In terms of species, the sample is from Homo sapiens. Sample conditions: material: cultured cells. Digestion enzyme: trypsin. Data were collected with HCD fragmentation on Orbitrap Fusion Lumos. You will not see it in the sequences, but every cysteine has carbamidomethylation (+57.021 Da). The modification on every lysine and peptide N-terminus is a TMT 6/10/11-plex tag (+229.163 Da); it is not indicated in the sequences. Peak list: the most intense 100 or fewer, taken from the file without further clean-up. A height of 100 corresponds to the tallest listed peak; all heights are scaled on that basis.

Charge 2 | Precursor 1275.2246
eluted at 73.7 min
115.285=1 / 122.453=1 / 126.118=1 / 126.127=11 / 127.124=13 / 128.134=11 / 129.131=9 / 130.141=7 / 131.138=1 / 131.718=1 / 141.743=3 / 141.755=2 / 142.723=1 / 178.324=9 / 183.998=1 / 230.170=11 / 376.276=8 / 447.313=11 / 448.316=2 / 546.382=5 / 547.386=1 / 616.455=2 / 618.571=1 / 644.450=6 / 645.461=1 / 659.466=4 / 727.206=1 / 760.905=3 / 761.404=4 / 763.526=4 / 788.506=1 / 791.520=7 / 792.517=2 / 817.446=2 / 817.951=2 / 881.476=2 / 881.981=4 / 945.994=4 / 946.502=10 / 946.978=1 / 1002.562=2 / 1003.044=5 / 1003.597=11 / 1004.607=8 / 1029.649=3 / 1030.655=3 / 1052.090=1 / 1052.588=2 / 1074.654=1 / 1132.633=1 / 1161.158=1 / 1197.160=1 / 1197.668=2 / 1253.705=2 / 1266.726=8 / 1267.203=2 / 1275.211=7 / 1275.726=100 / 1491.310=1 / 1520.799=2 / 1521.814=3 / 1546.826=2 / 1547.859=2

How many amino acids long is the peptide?
It has 17 residues.

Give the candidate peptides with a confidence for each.
GKFPDATETDLQELVAK, 0.99

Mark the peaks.
376.276 y1+; 447.313 y2+; 546.382 y3+; 659.466 y4+; 788.506 y5+; 1029.649 y7+; 644.450 b2+; 791.520 b3+; 1003.597 b5+; 1520.799 b10+; 760.905 b10++; 817.446 b11++; 881.476 b12++; 945.994 b13++; 616.455 a2+; 763.526 a3+; 230.170 whole tag; 126.118 reporter ion; 126.127 reporter ion; 127.124 reporter ion; 128.134 reporter ion; 129.131 reporter ion; 130.141 reporter ion; 131.138 reporter ion; 448.316 y2+ 13C; 547.386 y3+ 13C; 761.404 b10++ 13C; 792.517 b3+ 13C; 817.951 b11++ 13C; 1004.607 b5+ 13C; 1030.655 y7+ 13C

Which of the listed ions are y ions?
y1, y2, y3, y4, y5 and y7.

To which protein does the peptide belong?
Vitamin D-binding protein (GC, Q3MHN5, Bos taurus), residues 427 to 443.